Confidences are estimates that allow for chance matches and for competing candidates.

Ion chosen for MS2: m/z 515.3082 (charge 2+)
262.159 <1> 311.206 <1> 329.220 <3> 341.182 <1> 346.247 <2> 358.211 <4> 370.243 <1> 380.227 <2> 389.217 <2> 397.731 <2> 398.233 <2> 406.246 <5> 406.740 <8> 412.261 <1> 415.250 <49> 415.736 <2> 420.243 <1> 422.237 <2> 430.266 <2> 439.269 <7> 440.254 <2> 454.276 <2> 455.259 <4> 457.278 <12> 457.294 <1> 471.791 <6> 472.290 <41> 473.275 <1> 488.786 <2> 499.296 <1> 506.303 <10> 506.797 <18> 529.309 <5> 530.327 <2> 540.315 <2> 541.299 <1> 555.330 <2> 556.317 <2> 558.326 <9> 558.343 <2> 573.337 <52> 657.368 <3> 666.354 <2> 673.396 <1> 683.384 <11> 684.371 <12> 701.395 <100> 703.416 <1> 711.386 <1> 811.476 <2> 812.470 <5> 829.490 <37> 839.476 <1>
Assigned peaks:
y4	472.29
y5 +T	573.34
y6 +Q	701.40
y7 +K	829.49
y7²⁺	415.25
y8²⁺ +L	471.79
b3 +SLK	329.22
b4 +Q	457.28
b5 +T	558.33
y3-NH3	358.21
y4-H2O	454.28
y4-NH3	455.26
y5-H2O	555.33
y6-H2O	683.38
y6-NH3	684.37
y7-H2O	811.48
y7-NH3	812.47
y7-H2O²⁺	406.25
y7-NH3²⁺	406.74
b3-H2O	311.21
b4-H2O	439.27
b4-NH3	440.25
b5-H2O	540.32
b5-NH3	541.30
a5	530.33
parent-H2O²⁺	506.30
parent-NH3²⁺	506.80
internal LKQ	370.24
Best candidate: SLKQTPLSR
Match probability: 0.99
Modifications: none
Molecular formula: C44H80N14O14
Mass error: +3.9 ppm
Bond coverage: 5 of 8
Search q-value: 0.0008
Precursor neutral mass: 1028.602 Da
Stretches of unproven order: P6-R9

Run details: The sample was taken from Mus musculus. Experimental condition: material: liver; extract: endogenous peptide extract. The peptides under study were measured in the absence of a protease digestion step. Instrument of acquisition: timsTOF HT.